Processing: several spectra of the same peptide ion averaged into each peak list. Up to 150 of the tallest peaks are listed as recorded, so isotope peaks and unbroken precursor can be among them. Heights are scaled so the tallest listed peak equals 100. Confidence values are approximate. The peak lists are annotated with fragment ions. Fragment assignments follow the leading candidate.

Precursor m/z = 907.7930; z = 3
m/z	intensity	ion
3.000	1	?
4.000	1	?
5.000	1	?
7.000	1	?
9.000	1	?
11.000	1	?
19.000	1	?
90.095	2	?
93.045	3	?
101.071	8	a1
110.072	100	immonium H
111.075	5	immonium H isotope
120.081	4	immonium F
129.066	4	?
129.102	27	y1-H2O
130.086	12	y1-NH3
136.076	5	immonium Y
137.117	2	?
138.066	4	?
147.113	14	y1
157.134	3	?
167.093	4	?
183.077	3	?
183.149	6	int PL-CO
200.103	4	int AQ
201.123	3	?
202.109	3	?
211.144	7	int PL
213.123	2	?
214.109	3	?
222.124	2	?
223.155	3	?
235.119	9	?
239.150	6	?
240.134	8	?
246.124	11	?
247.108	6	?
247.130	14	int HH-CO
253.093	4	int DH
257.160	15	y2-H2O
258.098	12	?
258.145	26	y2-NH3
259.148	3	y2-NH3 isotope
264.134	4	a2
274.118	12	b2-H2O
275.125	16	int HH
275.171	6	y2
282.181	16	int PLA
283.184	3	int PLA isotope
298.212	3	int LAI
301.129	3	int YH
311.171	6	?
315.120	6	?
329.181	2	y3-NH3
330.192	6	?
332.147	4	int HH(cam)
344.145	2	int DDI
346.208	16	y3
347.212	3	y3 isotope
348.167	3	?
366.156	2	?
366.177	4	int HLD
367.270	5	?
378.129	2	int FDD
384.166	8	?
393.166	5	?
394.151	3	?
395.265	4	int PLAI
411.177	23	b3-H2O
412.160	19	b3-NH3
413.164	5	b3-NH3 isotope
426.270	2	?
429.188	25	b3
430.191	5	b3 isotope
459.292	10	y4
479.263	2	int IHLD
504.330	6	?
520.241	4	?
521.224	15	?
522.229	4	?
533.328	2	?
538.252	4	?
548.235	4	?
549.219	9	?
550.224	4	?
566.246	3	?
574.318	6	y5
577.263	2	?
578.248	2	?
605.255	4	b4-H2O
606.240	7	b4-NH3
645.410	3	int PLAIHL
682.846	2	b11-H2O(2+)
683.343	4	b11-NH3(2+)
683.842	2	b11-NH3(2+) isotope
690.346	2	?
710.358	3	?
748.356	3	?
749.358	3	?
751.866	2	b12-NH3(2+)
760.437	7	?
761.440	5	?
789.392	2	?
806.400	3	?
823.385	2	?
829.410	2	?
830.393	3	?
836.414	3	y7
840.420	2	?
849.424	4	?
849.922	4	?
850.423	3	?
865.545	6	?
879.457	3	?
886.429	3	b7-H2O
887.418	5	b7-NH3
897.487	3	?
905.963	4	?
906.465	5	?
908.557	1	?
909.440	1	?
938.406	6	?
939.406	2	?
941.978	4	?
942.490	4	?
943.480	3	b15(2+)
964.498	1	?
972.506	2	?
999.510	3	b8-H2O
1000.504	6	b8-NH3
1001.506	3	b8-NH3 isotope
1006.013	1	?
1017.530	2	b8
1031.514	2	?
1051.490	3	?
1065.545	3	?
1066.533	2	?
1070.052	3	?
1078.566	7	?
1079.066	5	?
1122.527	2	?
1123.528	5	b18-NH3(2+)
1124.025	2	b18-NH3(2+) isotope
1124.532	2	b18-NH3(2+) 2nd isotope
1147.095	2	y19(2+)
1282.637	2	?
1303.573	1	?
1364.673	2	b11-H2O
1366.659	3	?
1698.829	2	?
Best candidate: QYHH(cam)PLAIHLDHHTKFDDIAQK [very weak, 25%]; or QYHHPLAIHLDHH(cam)TKFDDIAQK [very weak, 20%]; or QYHHPLAIHLDH(cam)HTKFDDIAQK [very weak, 20%]; or QYHHPLAIH(cam)LDHHTKFDDIAQK [very weak, 20%]
Positional isomers that this scan does not fully resolve.

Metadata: Organism of origin: Escherichia coli. For these spectra the fragmentation method was HCD.